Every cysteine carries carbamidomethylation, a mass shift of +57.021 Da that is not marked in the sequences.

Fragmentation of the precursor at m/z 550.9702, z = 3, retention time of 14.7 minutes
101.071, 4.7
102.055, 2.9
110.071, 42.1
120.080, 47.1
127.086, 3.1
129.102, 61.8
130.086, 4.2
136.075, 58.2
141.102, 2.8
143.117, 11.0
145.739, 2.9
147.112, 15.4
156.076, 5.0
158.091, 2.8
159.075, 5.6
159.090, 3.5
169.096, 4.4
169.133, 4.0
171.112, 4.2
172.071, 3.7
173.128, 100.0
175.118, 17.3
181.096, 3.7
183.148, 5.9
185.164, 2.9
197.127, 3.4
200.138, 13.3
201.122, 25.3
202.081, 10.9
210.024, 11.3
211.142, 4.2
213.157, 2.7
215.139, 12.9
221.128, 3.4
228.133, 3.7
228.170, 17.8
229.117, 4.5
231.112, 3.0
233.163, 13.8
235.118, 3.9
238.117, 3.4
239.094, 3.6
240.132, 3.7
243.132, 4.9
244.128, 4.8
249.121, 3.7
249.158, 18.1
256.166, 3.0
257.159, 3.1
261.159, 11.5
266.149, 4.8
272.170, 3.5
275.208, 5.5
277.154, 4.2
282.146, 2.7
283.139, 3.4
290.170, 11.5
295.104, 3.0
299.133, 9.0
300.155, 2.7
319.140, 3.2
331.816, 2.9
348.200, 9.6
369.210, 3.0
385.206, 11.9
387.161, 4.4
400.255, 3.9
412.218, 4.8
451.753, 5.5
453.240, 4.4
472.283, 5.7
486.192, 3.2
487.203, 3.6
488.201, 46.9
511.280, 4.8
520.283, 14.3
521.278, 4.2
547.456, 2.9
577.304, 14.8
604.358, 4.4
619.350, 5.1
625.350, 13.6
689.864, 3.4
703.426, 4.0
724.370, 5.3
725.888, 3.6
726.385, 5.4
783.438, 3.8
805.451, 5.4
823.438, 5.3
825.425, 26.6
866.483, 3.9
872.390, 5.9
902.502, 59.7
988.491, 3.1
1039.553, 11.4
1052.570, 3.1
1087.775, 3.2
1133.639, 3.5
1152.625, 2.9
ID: SLSNPLHPSVFPSIR
Probability: 0.99
Mods: none
Chemical formula: C75H119N21O21
Explained intensity: 40%
Bonds covered: 9 of 14
Stretches of unproven order: S1-L2, S3-N4, S9-V10, P12-I14
Matched peaks: 110.071 is H immonium; 120.080 is F immonium; 158.091 is y1-NH3; 173.128 is a2; 175.118 is y1; 201.122 is b2; 228.133 is y4-NH3^2; 299.133 is internal SNP; 348.200 is internal PLH; 412.218 is internal LSNP; 451.753 is y8^2; 472.283 is y4; 511.280 is y9-H2O^2; 520.283 is y9^2; 619.350 is y5; 625.350 is y11^2; 725.888 is y13^2; 726.385 is y13^2 M+1; 805.451 is y7; 902.502 is y8; 1039.553 is y9; 1152.625 is y10

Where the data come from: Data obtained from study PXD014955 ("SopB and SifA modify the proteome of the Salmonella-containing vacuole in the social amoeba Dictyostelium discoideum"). The study's record names Dictyostelium discoideum and Salmonella enterica subsp. enterica serovar Typhimurium str. 14028S. Sample details: fraction: gel slice 5. The proteins had been digested by trypsin. The instrument was Q Exactive, and the fragmentation method was HCD.